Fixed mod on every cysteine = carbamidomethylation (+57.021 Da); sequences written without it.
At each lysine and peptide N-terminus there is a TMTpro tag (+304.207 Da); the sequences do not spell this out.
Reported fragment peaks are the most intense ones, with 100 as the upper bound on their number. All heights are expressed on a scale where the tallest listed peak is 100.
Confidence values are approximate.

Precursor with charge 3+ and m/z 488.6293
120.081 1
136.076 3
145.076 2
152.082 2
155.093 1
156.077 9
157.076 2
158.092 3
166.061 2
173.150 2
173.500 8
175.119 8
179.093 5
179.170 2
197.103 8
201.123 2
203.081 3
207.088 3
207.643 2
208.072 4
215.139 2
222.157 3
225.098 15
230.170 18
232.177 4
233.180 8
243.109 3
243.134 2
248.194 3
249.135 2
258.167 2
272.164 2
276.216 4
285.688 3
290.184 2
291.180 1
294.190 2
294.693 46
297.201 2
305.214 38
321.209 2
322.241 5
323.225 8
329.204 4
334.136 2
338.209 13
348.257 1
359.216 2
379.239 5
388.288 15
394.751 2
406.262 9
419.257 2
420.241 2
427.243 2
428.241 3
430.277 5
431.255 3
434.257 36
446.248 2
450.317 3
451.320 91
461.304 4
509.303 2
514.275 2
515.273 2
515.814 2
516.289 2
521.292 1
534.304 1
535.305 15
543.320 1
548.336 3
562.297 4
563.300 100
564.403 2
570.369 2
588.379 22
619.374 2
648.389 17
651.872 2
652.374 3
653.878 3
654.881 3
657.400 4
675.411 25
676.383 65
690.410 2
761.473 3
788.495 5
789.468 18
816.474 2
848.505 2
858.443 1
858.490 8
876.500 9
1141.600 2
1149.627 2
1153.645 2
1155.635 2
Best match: EELLSHK (prob. 99%)
Mods: only the fixed ones | Calculated mass: 1462.8641 Da | Precursor error: +1.4 ppm | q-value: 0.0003 | Precursor neutral mass: 1462.866 Da
Labelled peaks: 451.320 -> y(1), 588.379 -> y(2), 294.693 -> y(2)++, 675.411 -> y(3), 338.209 -> y(3)++, 788.495 -> y(4), 394.751 -> y(4)++, 515.814 -> y(6)++, 434.257 -> b(1), 563.300 -> b(2), 676.383 -> b(3), 789.468 -> b(4), 876.500 -> b(5), 570.369 -> y(2)-H2O, 657.400 -> y(3)-H2O, 329.204 -> y(3)-H2O++, 858.490 -> b(5)-H2O, 406.262 -> a(1), 535.305 -> a(2), 648.389 -> a(3), 761.473 -> a(4), 848.505 -> a(5), 197.103 -> internal SH-CO, 201.123 -> internal LS, 207.088 -> internal SH-H2O, 215.139 -> internal EL-CO, 225.098 -> internal SH, 243.134 -> internal EL, 305.214 -> cleaved tag

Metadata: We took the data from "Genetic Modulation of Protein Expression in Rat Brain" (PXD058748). Sample organism: Rattus norvegicus. Sample conditions: material: whole brain. Protein cleavage by trypsin. Instrument and fragmentation method: Orbitrap Fusion, HCD.